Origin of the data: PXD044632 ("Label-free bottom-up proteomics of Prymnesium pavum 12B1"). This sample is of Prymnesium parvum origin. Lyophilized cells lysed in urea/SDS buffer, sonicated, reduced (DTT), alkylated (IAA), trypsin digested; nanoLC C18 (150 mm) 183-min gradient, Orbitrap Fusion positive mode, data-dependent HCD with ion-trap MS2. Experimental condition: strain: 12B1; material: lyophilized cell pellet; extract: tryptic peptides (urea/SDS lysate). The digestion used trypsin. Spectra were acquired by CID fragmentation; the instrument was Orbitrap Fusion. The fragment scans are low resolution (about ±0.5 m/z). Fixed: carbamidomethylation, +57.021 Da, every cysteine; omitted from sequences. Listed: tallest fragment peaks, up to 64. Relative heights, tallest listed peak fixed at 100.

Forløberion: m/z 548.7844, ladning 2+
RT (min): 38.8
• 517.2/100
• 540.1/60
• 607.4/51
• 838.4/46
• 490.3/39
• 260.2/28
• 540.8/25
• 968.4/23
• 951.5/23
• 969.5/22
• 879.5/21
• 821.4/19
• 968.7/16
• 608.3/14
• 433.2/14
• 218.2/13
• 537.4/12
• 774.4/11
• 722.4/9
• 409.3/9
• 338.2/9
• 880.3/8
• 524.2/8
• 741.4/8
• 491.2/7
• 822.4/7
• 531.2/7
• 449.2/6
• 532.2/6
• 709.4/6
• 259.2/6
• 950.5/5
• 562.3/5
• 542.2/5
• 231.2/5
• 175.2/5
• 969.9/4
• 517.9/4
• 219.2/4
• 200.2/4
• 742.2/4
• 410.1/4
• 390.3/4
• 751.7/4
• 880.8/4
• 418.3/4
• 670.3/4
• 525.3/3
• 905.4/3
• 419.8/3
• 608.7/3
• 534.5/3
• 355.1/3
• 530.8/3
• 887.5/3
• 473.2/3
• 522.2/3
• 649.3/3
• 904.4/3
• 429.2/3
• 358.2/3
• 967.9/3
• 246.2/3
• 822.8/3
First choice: KFVDPYEAK
Certainty: firm
PTMs: none | Chemical formula: C52H77N11O15 | Mass error: -5.3 ppm | Share of listed intensity explained: 41% | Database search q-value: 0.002 | Neutral mass: 1095.554 Da | Residues the ladder does not order: P5-E7, A8-K9
Matched peaks:
precursor-18^2+: 540.1
y_5: 607.4
b_4: 490.3
y_8: 968.4
y_8-17: 951.5
b_7: 879.5
y_7: 821.4
y_5 13C: 608.3
y_2: 218.2
y_6: 722.4
b_7 13C: 880.3
b_4 13C: 491.2
y_7 13C: 822.4
b_2-17: 259.2
y_2-18: 200.2
b_4-17: 473.2
b_3-17: 358.2